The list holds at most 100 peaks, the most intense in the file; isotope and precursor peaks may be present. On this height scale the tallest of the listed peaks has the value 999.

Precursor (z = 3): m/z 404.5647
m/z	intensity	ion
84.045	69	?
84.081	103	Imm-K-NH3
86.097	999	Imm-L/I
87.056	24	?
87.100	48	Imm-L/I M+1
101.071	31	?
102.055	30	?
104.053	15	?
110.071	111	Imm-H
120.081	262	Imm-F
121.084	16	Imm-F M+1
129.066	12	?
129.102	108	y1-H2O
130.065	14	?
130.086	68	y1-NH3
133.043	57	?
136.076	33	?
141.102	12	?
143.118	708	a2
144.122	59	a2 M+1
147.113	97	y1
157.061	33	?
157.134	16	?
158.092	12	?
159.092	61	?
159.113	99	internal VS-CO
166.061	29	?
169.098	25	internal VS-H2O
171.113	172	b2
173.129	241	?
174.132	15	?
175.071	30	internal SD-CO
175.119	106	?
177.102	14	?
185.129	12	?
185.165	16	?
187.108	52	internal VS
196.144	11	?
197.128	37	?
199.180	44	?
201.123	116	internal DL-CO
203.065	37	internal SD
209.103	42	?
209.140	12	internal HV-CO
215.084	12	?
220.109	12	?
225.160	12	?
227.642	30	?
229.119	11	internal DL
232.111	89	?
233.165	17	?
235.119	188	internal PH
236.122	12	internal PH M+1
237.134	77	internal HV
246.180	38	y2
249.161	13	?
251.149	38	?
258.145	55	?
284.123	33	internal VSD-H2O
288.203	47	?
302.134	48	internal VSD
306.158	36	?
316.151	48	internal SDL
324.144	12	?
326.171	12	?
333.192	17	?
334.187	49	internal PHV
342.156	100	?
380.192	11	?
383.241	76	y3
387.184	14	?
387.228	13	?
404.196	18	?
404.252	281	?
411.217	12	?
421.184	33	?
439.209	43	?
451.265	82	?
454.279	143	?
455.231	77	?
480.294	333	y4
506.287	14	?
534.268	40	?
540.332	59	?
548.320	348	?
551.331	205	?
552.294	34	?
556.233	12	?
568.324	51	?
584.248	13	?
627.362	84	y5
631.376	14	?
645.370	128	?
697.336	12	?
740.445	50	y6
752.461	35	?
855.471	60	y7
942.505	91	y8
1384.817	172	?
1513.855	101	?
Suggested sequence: GIVSDLFPHVK
Posterior probability: 0.99
Alternative assignments: nothing close
PTMs: none
Theoretical neutral mass: 1210.6710 Da
Intensity explained: 56%
Bonds covered: 9 of 10
Taxon: Nematostella vectensis
Order not shown by the fragments: G1-I2

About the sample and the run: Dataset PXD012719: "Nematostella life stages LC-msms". The specimen is from Nematostella vectensis. Proteins were digested with trypsin. Instrument for these spectra: Q Exactive. Multiply charged fragments may be listed at their singly charged m/z, since the data were charge-deconvoluted.